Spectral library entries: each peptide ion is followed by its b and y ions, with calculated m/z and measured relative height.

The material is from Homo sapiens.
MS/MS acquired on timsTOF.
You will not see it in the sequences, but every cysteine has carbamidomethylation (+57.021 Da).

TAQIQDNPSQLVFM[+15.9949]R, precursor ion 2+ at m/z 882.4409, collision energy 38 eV
301.151 / 37 (b3+); 414.235 / 34 (b4+); 469.223 / 41 (y3+); 542.293 / 43 (b5+); 568.291 / 43 (y4+); 657.320 / 41 (b6+); 681.375 / 100 (y5+); 771.363 / 38 (b7+); 809.434 / 40 (y6+); 993.519 / 22 (y8+)
1107.562 / 14 (y9+); 1222.589 / 76 (y10+); 1295.659 / 29 (b12+); 1350.647 / 32 (y11+); 1463.731 / 28 (y12+)

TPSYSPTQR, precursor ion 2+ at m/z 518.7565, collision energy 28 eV
449.203 / 77 (b4+); 501.278 / 71 (y4+); 536.235 / 34 (b5+); 588.310 / 64 (y5+); 751.373 / 45 (y6+); 838.405 / 100 (y7+); 935.458 / 7 (y8+)

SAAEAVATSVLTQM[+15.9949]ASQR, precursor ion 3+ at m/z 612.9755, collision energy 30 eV
230.114 / 52 (b3+); 359.156 / 40 (b4+); 368.674 / 100 (y6++); 390.210 / 41 (y3+); 430.193 / 70 (b5+); 461.247 / 16 (y4+); 475.740 / 73 (y8++); 529.262 / 49 (b6+); 600.299 / 71 (b7+); 608.282 / 90 (y5+)
701.346 / 34 (b8+); 736.341 / 47 (y6+); 739.885 / 50 (y14++); 804.406 / 54 (y15++); 837.388 / 32 (y7+); 887.447 / 34 (b10+); 950.472 / 60 (y8+); 1049.541 / 80 (y9+); 1101.579 / 31 (b12+); 1136.573 / 40 (y10+)
1308.658 / 21 (y12+)

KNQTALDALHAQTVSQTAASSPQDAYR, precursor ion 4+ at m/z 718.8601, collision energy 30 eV
338.182 / 51 (y2+); 418.698 / 100 (y7++); 497.733 / 87 (y9++); 546.793 / 61 (b10++); 746.399 / 73 (b14++); 749.358 / 56 (y6+); 836.390 / 21 (y7+); 842.437 / 79 (b8+); 853.945 / 99 (b16++); 904.469 / 90 (b17++)
923.422 / 64 (y8+); 939.987 / 69 (b18++); 975.506 / 86 (b19++); 994.459 / 37 (y9+); 1065.496 / 47 (y10+); 1166.544 / 52 (y11+)

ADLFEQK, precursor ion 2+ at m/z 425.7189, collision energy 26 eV
275.171 / 29 (y2+); 300.155 / 22 (b3+); 404.214 / 19 (y3+); 551.282 / 100 (y4+); 664.366 / 46 (y5+); 779.393 / 80 (y6+)

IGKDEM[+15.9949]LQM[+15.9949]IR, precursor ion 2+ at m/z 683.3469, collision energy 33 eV
435.238 / 55 (y3+); 543.277 / 100 (b5+); 563.297 / 98 (y4+); 690.313 / 79 (b6+); 823.416 / 93 (y6+); 952.459 / 91 (y7+); 1067.486 / 51 (y8+); 1191.575 / 36 (b10+)

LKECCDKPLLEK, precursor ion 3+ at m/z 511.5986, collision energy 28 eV
276.155 / 30 (y2+); 300.192 / 42 (y5++); 371.229 / 25 (b3+); 389.239 / 41 (y3+); 502.324 / 35 (y4+); 531.260 / 26 (b4+); 572.778 / 32 (b9++); 581.783 / 48 (y9++); 599.376 / 43 (y5+); 646.305 / 38 (y10++)
710.352 / 100 (y11++); 727.471 / 20 (y6+); 806.317 / 19 (b6+); 842.498 / 27 (y7+); 1002.529 / 18 (y8+); 1144.549 / 9 (b9+); 1162.559 / 20 (y9+); 1291.602 / 10 (y10+)